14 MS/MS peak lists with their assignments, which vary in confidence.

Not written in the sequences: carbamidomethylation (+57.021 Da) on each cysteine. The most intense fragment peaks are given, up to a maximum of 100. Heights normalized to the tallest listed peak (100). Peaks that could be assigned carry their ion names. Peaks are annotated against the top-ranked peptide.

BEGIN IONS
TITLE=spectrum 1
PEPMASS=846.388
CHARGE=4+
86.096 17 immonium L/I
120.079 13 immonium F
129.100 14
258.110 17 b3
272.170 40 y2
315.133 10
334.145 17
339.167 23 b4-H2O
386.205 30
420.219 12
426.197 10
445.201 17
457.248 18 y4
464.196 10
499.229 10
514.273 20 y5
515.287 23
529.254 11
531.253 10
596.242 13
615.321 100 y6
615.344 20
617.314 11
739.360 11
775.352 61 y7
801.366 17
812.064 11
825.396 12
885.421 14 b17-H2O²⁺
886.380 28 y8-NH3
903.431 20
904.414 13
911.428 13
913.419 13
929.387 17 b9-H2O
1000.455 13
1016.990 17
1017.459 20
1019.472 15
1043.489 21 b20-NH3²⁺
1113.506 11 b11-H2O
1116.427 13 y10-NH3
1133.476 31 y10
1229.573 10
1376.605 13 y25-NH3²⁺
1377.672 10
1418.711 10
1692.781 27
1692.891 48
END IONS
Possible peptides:
  EAGVQEADFLANVDKLSEDAFDDQCTGANPR | 60%

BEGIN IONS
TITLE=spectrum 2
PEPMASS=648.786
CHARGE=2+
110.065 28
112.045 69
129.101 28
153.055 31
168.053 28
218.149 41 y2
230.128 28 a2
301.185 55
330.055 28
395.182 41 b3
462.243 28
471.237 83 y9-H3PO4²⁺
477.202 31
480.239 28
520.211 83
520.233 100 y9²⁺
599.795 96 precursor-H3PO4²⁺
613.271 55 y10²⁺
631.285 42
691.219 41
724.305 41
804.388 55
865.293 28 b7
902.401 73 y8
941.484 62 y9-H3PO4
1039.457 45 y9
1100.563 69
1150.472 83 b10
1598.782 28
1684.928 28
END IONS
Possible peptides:
  AWHS(+79.97)SSETIAK | 30%
  AWHSSS(+79.97)ETIAK | 30%
  AWHSS(+79.97)SETIAK | 30%
  AWHSSSET(+79.97)IAK | 5%
Too few site-determining ions to place the modification firmly.

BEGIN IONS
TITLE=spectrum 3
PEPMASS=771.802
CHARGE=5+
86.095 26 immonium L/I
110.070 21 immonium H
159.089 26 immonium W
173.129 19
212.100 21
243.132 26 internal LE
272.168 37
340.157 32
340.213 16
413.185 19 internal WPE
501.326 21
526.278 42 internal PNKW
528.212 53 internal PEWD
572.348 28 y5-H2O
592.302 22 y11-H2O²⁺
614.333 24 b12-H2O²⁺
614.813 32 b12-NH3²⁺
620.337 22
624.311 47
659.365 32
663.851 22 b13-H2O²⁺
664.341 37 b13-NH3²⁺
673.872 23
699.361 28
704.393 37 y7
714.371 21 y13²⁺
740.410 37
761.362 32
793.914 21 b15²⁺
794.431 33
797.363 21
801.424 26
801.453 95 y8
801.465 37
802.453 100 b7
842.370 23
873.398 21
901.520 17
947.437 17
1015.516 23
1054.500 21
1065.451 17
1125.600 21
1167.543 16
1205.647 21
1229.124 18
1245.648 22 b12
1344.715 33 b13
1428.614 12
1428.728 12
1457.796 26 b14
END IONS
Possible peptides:
  HNLRAPLANNGSVLEQSTPNKWPEWDVPGGQLTTK | 60%

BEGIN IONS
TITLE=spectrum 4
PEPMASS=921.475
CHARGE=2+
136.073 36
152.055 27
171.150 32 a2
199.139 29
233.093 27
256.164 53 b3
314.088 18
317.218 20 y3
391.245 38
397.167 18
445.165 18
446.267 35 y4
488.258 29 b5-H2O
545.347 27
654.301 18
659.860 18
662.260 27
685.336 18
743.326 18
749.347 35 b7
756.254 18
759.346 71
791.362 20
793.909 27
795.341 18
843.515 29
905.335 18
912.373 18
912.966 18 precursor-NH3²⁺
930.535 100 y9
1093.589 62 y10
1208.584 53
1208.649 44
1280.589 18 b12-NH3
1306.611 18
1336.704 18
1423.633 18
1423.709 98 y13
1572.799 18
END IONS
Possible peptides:
  VVGYSQDYSNAIVEAVK | 90%
Matched intensity: 41%
Residues whose order the peaks leave open: V1-G3, S5-D7, S9-V13, A15-K17

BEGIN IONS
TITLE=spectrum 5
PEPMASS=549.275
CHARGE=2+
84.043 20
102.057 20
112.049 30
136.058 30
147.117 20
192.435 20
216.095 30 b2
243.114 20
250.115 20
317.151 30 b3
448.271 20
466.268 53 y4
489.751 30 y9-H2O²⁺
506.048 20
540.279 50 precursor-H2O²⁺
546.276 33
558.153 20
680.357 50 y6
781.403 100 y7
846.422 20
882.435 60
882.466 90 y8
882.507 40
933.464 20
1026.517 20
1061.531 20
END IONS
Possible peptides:
  TNTTDVATFK | 90%
Matched intensity: 49%
Residues whose order the peaks leave open: T1-N2, D5-V6, A7-K10

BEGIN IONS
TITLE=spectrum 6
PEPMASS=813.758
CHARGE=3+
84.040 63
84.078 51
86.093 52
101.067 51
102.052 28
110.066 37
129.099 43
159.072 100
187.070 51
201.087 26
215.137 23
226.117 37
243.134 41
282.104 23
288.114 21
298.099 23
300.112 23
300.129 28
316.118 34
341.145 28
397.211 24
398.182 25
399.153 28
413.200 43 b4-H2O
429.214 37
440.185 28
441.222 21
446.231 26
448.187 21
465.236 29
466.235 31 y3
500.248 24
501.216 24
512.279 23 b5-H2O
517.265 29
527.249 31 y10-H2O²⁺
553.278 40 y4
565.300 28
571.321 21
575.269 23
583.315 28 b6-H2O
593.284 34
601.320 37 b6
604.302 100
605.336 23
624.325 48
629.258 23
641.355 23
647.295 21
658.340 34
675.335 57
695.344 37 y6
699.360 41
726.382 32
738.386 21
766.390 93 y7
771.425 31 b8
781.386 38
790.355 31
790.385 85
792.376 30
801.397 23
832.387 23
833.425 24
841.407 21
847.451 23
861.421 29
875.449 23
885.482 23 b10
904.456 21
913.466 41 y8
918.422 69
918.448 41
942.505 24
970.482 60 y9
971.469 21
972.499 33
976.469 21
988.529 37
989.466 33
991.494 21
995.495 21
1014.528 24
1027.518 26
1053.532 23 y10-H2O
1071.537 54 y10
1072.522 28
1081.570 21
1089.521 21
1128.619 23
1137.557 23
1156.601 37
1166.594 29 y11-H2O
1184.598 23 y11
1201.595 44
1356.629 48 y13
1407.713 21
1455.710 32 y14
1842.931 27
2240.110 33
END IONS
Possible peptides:
  DTTLVALGGGVVGDLTGFAAASYQR | 99%
Matched intensity: 22%
Residues whose order the peaks leave open: D1-A6, L7-G8, G13-D14, Y23-R25

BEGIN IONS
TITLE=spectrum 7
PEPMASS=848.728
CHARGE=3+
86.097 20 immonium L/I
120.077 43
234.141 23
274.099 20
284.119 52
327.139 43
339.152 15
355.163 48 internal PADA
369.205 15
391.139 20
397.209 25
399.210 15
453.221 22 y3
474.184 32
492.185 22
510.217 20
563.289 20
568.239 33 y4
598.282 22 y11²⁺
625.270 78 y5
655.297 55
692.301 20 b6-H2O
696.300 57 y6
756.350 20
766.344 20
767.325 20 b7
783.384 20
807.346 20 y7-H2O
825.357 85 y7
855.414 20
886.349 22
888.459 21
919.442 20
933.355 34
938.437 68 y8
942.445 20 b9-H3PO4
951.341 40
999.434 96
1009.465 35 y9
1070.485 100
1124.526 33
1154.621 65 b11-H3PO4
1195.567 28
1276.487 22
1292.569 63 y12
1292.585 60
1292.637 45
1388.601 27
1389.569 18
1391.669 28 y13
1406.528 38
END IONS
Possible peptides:
  S(+79.97)VLCIGGSWLVPADALEAGDYDR | 80%
  SVLCIGGS(+79.97)WLVPADALEAGDYDR | 10%
Too few site-determining ions to place the modification firmly.

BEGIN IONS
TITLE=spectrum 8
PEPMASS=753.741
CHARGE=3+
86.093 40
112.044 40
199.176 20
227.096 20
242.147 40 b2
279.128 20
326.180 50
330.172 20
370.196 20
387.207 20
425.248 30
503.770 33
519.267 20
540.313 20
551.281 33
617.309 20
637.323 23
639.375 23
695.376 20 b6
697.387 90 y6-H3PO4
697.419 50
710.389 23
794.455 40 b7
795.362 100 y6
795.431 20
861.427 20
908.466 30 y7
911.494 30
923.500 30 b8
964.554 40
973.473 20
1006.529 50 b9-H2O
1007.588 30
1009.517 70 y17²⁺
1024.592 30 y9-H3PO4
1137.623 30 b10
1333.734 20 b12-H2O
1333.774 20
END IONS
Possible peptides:
  LQQPDIVETLITLPET(+79.97)QLK | 90%
Matched intensity: 44%
Residues whose order the peaks leave open: L1-Q2, Q3-I6, T9-L10, I11-T12, P14-K19

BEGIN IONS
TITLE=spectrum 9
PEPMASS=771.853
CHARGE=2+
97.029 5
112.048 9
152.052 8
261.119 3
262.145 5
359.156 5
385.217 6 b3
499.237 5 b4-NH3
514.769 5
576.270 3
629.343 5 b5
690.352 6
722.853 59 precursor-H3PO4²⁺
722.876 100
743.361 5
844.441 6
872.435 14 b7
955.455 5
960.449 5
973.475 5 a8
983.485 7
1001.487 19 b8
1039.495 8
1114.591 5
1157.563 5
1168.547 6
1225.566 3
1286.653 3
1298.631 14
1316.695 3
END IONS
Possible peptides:
  RLDMLNEELS(+79.97)DK | 90%
Matched intensity: 33%
Residues whose order the peaks leave open: R1-D3, M4-L5, N6-E7, L9-K12

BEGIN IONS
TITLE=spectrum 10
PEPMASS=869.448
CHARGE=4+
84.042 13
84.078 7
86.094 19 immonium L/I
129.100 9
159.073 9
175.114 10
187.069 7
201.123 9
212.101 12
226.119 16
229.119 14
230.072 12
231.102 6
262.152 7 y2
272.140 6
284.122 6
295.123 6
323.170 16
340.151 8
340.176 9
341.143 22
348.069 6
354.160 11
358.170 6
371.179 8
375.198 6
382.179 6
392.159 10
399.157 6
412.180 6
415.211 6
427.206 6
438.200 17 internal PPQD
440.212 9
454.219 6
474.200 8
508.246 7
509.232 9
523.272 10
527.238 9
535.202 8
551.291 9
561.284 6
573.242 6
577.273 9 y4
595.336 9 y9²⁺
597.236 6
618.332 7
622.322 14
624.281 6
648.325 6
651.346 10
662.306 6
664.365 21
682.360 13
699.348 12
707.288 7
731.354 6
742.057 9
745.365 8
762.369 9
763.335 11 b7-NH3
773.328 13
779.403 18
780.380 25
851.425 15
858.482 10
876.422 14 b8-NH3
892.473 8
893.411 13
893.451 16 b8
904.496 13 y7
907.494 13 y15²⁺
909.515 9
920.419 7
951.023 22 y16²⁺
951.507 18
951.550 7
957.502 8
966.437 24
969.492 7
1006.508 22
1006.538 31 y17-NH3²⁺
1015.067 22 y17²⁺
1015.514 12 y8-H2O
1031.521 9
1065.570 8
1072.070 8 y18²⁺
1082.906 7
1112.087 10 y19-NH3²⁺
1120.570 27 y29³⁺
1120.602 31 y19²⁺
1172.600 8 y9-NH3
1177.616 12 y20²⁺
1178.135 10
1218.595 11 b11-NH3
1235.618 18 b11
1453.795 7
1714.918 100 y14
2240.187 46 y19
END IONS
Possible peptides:
  DNPPQDLIDLNPNQSVPTLVDRELTLWESR | 90%
Matched intensity: 39%
Residues whose order the peaks leave open: N2-I8, D9-L10, P17-D21, R22-E23, L24-L26, W27-E28, S29-R30

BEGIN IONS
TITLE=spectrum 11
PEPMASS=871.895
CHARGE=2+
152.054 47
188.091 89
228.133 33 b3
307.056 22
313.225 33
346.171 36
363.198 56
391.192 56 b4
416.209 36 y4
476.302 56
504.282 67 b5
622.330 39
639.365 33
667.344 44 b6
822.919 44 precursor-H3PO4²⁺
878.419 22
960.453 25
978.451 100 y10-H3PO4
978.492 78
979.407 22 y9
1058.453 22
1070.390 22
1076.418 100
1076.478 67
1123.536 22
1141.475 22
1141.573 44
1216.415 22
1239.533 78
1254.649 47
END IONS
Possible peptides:
  GGIYLYPSTAS(+79.97)HPDGK | 50%
  GGIYLYPS(+79.97)TASHPDGK | 25%
  GGIYLYPST(+79.97)ASHPDGK | 15%
Too few site-determining ions to place the modification firmly.

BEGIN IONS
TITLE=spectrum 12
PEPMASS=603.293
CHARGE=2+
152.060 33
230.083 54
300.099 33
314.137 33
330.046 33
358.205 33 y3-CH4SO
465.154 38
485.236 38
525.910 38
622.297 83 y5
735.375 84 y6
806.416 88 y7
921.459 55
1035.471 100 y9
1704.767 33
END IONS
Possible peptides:
  AVNDAIAEM(+15.99)QK | 90%
Matched intensity: 50%
Residues whose order the peaks leave open: A1-V2, N3-D4, A7-K11

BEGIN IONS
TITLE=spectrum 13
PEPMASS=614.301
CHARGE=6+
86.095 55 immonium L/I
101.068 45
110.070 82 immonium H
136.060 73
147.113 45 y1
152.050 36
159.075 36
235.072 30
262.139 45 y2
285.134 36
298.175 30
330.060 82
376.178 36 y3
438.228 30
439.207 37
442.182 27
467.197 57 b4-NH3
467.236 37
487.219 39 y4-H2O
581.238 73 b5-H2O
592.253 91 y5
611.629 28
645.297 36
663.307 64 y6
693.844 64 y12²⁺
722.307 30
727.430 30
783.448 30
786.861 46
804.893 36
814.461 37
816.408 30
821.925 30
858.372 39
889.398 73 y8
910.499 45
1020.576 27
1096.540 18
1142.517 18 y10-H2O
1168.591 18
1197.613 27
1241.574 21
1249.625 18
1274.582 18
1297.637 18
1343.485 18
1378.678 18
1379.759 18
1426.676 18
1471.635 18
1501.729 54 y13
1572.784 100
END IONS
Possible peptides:
  QAFHDASFM(+15.99)LRPAHQQQVADILRDPEASENDK | 90%
Matched intensity: 38%
Residues whose order the peaks leave open: Q1-A19, I21-D24, P25-E26, S28-E29

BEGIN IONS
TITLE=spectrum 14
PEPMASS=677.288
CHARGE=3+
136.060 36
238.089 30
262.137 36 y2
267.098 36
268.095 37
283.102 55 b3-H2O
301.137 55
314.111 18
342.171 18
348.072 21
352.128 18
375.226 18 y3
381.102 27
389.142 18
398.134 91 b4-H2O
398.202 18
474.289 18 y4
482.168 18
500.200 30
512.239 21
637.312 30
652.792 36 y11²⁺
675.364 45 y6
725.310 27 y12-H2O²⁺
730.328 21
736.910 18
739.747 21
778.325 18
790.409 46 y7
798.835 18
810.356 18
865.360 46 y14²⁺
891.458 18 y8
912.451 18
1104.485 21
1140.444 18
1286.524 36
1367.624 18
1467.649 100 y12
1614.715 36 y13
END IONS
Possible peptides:
  EGNDFYHEM(+15.99)TDSNVIDK | 99%
Matched intensity: 47%
Residues whose order the peaks leave open: E1-N3, H7-M9, S12-N13, D16-K17

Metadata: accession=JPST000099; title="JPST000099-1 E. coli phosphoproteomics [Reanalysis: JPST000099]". Taxon: Escherichia coli. Enzyme: trypsin. Instrument: TripleTOF 5600.